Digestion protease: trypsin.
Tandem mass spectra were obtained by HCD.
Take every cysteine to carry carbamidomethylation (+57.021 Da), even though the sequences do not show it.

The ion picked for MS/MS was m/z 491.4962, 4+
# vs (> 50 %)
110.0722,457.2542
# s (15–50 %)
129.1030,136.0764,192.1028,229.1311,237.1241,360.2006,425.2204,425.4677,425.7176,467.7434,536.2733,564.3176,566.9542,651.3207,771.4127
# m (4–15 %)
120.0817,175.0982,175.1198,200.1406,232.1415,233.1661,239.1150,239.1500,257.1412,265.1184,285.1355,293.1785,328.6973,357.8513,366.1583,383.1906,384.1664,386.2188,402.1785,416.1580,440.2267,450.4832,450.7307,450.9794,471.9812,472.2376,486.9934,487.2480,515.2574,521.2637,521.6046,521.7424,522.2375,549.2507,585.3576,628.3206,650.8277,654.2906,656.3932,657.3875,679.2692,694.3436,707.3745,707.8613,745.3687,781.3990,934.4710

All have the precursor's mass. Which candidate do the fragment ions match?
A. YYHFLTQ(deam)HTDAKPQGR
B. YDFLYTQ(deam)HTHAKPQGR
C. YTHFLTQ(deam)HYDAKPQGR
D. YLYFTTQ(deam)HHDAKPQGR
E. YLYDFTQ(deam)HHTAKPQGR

Result: C, YTHFLTQ(deam)HYDAKPQGR. Matching b and y ions: 11 for A, 10 for B, 24 for C, 12 for D and 11 for E.

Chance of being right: 0.99
Fragment annotation:
imm. H: 110.0722
imm. F: 120.0817
imm. Y: 136.0764
y_1: 175.1198
internal AK: 200.1406
y_4(2+): 229.1311
y_2: 232.1415
a_2: 237.1241
internal TH: 239.1150
internal HF-CO: 257.1412
b_2: 265.1184
internal HF: 285.1355
y_5(2+): 293.1785
y_6(2+): 328.6973
y_9(3+): 357.8513
y_3: 360.2006
b_3-H2O: 384.1664
b_3: 402.1785
internal HYD: 416.1580
y_14(4+): 425.4677
y_14(4+) M+1: 425.7176
y_4-NH3: 440.2267
y_15(4+): 450.7307
y_15(4+) M+1: 450.9794
y_4: 457.2542
y_8(2+): 467.7434
y_12(3+): 472.2376
parent-H2O(4+): 486.9934
parent-H2O(4+) M+1: 487.2480
y_13(3+): 521.2637
y_9(2+): 536.2733
b_4: 549.2507
y_14(3+): 566.9542
y_5: 585.3576
y_11(2+): 651.3207
b_10(2+): 654.2906
y_6: 656.3932
y_12(2+): 707.8613
b_6-H2O: 745.3687
y_7: 771.4127
y_13(2+): 781.3990
y_8: 934.4710